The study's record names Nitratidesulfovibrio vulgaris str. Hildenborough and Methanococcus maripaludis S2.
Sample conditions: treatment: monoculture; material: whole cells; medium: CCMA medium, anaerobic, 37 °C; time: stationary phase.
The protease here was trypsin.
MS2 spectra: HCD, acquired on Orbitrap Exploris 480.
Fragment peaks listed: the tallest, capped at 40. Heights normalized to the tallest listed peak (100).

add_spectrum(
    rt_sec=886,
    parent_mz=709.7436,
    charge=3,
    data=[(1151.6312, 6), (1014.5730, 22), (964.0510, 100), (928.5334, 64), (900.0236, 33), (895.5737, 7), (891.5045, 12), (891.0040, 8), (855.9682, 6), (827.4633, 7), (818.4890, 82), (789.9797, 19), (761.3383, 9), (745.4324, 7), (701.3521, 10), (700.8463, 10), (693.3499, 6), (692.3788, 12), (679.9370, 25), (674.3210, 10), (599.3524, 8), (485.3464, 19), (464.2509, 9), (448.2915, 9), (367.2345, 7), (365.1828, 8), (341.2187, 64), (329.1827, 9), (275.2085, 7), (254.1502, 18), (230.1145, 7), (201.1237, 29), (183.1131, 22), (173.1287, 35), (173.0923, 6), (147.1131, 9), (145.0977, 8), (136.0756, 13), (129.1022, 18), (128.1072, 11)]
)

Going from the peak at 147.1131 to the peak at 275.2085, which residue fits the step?
With a residue mass of 128.0950, lysine (K) matches the gap of 128.0954.

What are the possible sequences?
#1 VTAGYGGYPRPLPGGAKPIKK (99%)

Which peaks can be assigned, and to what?
129.1022 is y1-H2O, 136.0756 is immonium Y, 145.0977 is int(TA-CO), 147.1131 is y1, 173.0923 is int(TA), 173.1287 is a2, 183.1131 is b2-H2O, 201.1237 is b2, 230.1145 is int(TAG), 254.1502 is b3-H2O, 275.2085 is y2, 329.1827 is b4, 448.2915 is y9^2+, 485.3464 is y4, 679.9370 is y13^2+, 789.9797 is y15^2+, 818.4890 is y16^2+, 891.5045 is y17-NH3^2+, 895.5737 is y9, 900.0236 is y17^2+, 928.5334 is y18^2+, 964.0510 is y19^2+, 1014.5730 is y20^2+

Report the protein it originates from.
Large ribosomal subunit protein eL42 (rpl44e, Q6LWK0, Methanococcus maripaludis), residues 43 to 63.

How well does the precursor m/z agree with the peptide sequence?
Error in ppm: +4.2 (calculated m/z 709.7406).